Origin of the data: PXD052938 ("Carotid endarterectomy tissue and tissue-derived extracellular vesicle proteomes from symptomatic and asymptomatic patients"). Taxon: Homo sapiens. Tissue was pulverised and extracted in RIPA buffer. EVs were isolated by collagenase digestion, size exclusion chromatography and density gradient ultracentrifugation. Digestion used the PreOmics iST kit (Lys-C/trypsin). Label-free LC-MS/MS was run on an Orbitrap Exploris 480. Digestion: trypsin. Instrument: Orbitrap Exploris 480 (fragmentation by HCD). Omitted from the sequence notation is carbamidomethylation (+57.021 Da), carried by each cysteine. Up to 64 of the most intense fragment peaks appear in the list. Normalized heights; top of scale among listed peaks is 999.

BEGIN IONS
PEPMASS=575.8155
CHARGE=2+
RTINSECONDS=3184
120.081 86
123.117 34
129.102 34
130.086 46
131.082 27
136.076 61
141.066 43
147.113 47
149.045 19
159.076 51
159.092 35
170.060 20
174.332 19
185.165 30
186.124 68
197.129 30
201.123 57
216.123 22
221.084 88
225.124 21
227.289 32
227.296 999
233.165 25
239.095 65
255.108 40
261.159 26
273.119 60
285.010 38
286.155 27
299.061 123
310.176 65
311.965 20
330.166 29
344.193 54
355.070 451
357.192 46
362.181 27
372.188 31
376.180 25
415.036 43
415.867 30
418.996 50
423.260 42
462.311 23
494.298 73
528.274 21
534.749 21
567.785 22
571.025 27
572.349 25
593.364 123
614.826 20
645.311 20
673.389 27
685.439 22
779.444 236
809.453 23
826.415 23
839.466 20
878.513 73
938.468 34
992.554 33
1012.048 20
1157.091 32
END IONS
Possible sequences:
#1 GTNVWVALYK, probability 99%
Calculated mass: 1149.6182 Da; Precursor mass error: -1.6 ppm; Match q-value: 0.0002; Source protein: Collagen alpha-2(VIII) chain (COL8A2, P25067); Protein positions: 630-639; Protein's organism: Homo sapiens; Residues the ladder does not order: G1-T2
Fragment matches:
147.11 y1
310.18 y2
423.26 y3
494.30 y4
593.36 y5
779.44 y6
878.51 y7
992.55 y8
159.08 b2
273.12 b3
372.19 b4
129.10 y1-H2O
130.09 y1-NH3
141.07 b2-H2O
255.11 b3-H2O
131.08 a2
344.19 a4
357.19 internal-WVA
136.08 immonium Y
159.09 immonium W